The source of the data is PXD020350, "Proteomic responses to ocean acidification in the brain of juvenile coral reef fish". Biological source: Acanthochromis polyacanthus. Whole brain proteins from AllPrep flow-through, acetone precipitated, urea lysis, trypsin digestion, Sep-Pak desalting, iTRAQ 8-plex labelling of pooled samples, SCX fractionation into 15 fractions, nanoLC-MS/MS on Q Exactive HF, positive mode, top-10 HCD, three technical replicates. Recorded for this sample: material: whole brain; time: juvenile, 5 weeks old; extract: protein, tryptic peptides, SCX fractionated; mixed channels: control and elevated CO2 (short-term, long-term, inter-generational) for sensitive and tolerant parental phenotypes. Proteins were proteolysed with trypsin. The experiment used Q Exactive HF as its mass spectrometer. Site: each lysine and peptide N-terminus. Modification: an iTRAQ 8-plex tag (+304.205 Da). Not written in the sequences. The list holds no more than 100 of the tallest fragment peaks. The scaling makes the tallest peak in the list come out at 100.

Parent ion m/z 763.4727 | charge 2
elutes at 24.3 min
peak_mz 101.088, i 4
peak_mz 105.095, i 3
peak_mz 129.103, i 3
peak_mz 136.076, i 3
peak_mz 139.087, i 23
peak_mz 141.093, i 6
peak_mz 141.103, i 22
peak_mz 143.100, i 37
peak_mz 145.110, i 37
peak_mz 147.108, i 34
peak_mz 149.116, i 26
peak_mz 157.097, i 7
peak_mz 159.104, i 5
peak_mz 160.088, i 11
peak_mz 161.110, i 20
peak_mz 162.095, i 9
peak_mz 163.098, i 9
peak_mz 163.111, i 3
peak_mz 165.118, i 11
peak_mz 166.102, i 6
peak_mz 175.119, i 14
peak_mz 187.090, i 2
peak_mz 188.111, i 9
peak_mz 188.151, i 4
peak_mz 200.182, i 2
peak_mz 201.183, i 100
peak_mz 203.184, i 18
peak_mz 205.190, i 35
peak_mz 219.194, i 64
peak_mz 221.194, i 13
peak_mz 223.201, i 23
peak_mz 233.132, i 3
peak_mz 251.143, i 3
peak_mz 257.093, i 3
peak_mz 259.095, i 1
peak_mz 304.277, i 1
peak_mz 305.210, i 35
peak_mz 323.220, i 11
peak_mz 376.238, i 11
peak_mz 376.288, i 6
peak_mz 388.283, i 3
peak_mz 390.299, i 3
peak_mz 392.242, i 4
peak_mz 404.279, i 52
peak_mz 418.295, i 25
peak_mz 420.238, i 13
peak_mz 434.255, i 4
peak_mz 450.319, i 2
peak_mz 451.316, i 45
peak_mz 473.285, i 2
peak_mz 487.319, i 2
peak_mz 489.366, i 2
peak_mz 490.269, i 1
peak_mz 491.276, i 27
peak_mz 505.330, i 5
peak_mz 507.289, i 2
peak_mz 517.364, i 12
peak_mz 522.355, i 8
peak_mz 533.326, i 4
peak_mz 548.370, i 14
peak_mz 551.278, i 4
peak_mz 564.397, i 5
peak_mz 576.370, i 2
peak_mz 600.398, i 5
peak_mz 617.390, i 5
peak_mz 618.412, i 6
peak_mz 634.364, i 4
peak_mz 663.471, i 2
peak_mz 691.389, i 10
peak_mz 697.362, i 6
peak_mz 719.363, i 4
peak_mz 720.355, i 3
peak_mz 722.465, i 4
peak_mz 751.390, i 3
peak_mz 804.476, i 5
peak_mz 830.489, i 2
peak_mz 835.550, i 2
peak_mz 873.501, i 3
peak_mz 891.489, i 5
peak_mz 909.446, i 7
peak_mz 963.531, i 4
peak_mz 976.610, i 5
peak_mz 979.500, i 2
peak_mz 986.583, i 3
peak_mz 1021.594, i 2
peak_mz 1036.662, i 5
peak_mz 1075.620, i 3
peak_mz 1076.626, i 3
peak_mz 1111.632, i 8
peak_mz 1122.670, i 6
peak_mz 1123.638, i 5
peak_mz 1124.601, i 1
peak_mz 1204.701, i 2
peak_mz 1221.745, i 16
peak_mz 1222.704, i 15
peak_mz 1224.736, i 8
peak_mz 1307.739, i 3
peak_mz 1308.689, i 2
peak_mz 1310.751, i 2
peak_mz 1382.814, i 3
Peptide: VTADISLAK
Chance of being right: 50%
Other contenders: VTADLSLAK (confidence 50%)
I/L variants: identical fragment masses.
Neutral mass: 1524.931 Da
Peak assignments (top candidate): 451.316 = y1+ | 522.355 = y2+ | 722.465 = y4+ | 835.550 = y5+ | 1122.670 = y8+ | 404.279 = b1+ | 505.330 = b2+ | 576.370 = b3+ | 691.389 = b4+ | 804.476 = b5+ | 1075.620 = b8+ | 618.412 = y3-NH3+ | 487.319 = b2-H2O+ | 873.501 = b6-H2O+ | 986.583 = b7-H2O+ | 376.288 = a1+ | 548.370 = a3+ | 305.210 = intact tag | 1076.626 = b8+ M+1